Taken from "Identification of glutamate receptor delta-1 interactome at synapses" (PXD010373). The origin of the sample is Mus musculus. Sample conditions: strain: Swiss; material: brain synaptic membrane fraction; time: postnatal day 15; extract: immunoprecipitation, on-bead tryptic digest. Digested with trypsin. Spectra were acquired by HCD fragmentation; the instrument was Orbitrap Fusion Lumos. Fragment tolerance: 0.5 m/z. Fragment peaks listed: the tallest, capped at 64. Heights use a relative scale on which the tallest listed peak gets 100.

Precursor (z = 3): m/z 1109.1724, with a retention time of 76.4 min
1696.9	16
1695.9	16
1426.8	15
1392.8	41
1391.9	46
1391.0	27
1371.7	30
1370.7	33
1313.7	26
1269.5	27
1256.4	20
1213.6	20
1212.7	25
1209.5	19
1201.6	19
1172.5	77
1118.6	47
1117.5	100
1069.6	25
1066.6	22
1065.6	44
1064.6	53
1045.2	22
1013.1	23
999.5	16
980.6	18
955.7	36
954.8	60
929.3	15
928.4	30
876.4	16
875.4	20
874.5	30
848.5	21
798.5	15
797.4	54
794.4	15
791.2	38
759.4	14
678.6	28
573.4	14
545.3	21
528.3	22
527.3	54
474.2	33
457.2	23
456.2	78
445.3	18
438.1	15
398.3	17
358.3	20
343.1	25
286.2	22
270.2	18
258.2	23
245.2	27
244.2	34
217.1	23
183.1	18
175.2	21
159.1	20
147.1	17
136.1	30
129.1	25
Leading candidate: [Acetyl]-AGSDTAPFLSQADDPDDGPAPGHPGLPGPMGNPK
Conf.: 0.99
Modified residues: acetylation on the N-terminus
Molecular formula: C143H213N39O51S
Calculated mass: 3324.4993 Da
Precursor mass error: -1.2 ppm
Share of listed intensity explained: 56%
Cleavages seen: 19 of 33
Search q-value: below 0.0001
Species: Mus musculus
Observed mass: 3324.495 Da
Order not shown by the fragments: A1-S3, D4-T5, P7-F8, S10-Q11, P15-D16, G18-P19, P21-G22, P24-L26, G28-G31
What each peak is: [(129.1, "y1-H2O"), (147.1, "y1"), (244.2, "y2"), (258.2, "b3"), (358.3, "y3"), (398.3, "y4-NH3"), (456.2, "b5-H2O"), (457.2, "b5-H2O isotope"), (474.2, "b5"), (527.3, "b6-H2O"), (545.3, "b6"), (678.6, "y14++"), (791.2, "y17++"), (797.4, "y8"), (798.5, "y8 isotope"), (848.5, "y18++"), (874.5, "a9"), (954.8, "y20++"), (1064.6, "y11"), (1065.6, "y11 isotope"), (1069.6, "y22++"), (1117.5, "b11"), (1118.6, "b11 isotope"), (1201.6, "y12"), (1212.7, "y25++"), (1269.5, "y26++"), (1313.7, "b27++"), (1391.0, "b29++ or y28++"), (1426.8, "y15"), (1695.9, "y18"), (1696.9, "y18 isotope")]